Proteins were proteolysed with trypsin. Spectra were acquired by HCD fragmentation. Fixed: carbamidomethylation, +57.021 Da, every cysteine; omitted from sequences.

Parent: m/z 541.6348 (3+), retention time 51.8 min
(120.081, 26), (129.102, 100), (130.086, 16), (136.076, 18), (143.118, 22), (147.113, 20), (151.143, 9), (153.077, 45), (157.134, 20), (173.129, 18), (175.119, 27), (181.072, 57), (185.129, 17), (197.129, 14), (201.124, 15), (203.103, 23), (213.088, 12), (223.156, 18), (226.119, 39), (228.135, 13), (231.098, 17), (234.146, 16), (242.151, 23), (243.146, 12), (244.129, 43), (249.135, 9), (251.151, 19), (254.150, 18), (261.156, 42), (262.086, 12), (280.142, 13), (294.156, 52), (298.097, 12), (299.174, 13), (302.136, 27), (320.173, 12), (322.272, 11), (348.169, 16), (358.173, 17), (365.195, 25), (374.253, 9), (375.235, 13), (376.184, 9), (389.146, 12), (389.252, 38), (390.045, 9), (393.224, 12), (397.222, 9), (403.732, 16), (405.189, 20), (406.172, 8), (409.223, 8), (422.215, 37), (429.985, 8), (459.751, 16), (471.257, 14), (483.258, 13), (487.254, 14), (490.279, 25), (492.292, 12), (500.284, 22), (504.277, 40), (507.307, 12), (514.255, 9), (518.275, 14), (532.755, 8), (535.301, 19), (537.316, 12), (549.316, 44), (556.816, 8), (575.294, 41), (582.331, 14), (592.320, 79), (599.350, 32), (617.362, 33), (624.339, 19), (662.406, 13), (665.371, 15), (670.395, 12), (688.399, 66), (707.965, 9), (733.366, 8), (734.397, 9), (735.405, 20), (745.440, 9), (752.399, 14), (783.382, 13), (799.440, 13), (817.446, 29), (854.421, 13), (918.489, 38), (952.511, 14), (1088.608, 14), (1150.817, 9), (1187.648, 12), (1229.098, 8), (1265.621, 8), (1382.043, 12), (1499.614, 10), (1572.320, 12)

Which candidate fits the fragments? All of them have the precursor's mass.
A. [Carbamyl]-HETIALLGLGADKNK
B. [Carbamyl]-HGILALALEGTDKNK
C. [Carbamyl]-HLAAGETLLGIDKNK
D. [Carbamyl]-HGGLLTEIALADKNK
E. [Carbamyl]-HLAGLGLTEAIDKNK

Option E. Matched b and y ion counts: 5 for A, 7 for B, 10 for C, 7 for D and 18 for E.

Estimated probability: 0.99
Labelled peaks: 129.102 is y1-H2O, 130.086 is y1-NH3, 147.113 is y1, 153.077 is a1, 157.134 is internal LA-CO, 181.072 is b1, 185.129 is internal LA, 203.103 is internal TE-CO, 213.088 is internal TE-H2O, 228.135 is internal GLG, 231.098 is internal TE, 242.151 is internal LAG, 243.146 is y2-H2O, 244.129 is y2-NH3, 261.156 is y2, 294.156 is b2, 299.174 is internal AGLG, 302.136 is internal TEA, 358.173 is internal DKN, 365.195 is b3, 389.252 is y3, 403.732 is b8 2+, 409.223 is y7 2+, 422.215 is b4, 459.751 is y8 2+, 471.257 is internal IDKN, 487.254 is y4-NH3, 504.277 is y4, 507.307 is a5, 535.301 is b5, 592.320 is b6, 599.350 is y5-H2O, 617.362 is y5, 665.371 is y13 2+, 670.395 is y6-H2O, 688.399 is y6, 799.440 is y7-H2O, 817.446 is y7, 918.489 is y8